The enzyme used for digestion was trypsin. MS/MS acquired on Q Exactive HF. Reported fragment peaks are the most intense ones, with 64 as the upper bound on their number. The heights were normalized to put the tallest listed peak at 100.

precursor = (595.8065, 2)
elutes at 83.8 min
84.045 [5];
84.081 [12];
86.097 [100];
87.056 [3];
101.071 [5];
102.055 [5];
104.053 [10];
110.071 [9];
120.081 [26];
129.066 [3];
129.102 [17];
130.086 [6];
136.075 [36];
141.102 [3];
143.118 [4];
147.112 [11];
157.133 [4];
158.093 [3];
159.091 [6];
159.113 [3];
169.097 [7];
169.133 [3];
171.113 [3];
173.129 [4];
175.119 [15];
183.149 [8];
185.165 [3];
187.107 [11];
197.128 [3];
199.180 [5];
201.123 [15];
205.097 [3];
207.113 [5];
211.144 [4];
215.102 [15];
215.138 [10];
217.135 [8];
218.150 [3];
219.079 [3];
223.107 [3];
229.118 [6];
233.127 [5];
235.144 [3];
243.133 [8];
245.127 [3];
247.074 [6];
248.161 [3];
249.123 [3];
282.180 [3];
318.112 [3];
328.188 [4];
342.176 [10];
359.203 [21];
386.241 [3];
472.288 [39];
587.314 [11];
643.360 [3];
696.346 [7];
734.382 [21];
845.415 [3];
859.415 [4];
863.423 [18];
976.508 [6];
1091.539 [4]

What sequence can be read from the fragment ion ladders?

Precursor: m/z 595.8065; charge: 2+; neutral mass: 1189.598 Da.

The y-ion series, read from the C-terminus, with a start of 19.018 (water plus a proton):
y1 175.119: +156.101 = R
y3 359.203: +184.084 = a gap consistent with P + S
y4 472.288: +113.085 = L/I
y5 587.314: +115.026 = D
y6 734.382: +147.068 = F
y7 863.423: +129.041 = E
y8 976.508: +113.085 = L/I
y9 1091.539: +115.031 = D
What remains between the final y ion and the whole peptide (MH+)? 99.07 = V

The b ions, taken from the N-terminus, build up from a proton (1.007):
b2 215.102: +214.095 = a gap consistent with D + V
b3 328.188: +113.086 = L/I

These steps get as far as VDLEFDL[184.084]R, leaving the gaps open. Any L could be I.

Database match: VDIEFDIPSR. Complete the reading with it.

PS accounts for the 184.084 gap (calc. 184.085).
The peptide's calculated mass is 1189.598 Da.

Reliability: almost certain
Peak annotations:
* 86.097 = L/I immonium
* 472.288 = y4
* 120.081 = F immonium
* 359.203 = y3
* 734.382 = y6
* 863.423 = y7
* 201.123 = int. DI-28
* 215.102 = b2
* 175.119 = y1
* 587.314 = y5
* 187.107 = a2
* 215.138 = int. IE-28
* 342.176 = y3-17
* 183.149 = int. IP-28
* 243.133 = int. IE
* 229.118 = int. DI
* 976.508 = y8
* 102.055 = E immonium
* 84.045 = E-18 immonium
* 1091.539 = y9
* 328.188 = b3
* 211.144 = int. IP
* 845.415 = y7-18
* 245.127 = y2-17
* 158.093 = y1-17